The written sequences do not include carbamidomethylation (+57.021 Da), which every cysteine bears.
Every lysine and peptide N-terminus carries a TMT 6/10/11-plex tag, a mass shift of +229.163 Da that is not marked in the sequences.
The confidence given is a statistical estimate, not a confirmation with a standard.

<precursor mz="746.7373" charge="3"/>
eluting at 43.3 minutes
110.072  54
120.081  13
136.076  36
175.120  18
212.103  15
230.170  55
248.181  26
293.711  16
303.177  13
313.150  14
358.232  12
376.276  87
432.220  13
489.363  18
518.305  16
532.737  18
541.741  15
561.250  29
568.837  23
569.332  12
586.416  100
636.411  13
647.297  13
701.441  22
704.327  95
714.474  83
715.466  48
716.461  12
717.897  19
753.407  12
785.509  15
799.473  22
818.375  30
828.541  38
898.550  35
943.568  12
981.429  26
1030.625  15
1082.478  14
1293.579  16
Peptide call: TEGGEDYTGATVIEPLK
Confidence in the match: 0.99
Competing matches: none
Mods: only the fixed ones
Chemical formula: C93[13C]8H162N20[15N]2O34
Backbone bonds with an ion: 8 of 16
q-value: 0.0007
From protein: DNA polymerase delta catalytic subunit (Pold1, O54747)
Position in protein: 571-587
Peak labels:
110.072  54 <?>
120.081  13 <?>
136.076  36 <imm Y>
175.120  18 <?>
212.103  15 <?>
230.170  55 <intact tag>
248.181  26 <?>
293.711  16 <y3²⁺>
303.177  13 <?>
313.150  14 <?>
358.232  12 <y4²⁺>
376.276  87 <y1>
432.220  13 <?>
489.363  18 <y2>
518.305  16 <?>
532.737  18 <?>
541.741  15 <?>
561.250  29 <?>
568.837  23 <?>
569.332  12 <?>
586.416  100 <y3>
636.411  13 <?>
647.297  13 <?>
701.441  22 <?>
704.327  95 <?>
714.474  83 <?>
715.466  48 <y4>
716.461  12 <?>
717.897  19 <?>
753.407  12 <?>
785.509  15 <?>
799.473  22 <?>
818.375  30 <b6>
828.541  38 <y5>
898.550  35 <?>
943.568  12 <?>
981.429  26 <b7>
1030.625  15 <?>
1082.478  14 <b8>
1293.579  16 <b11-H2O>

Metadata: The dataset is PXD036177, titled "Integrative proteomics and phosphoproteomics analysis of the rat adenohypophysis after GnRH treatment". The biological source of the sample is Rattus norvegicus. Recorded for this sample: material: adenohypophysis; multiplexed conditions: negative control and GnRH (gonadorelin) treated. Proteins were digested with trypsin. Spectra were recorded on Q Exactive HF using HCD fragmentation.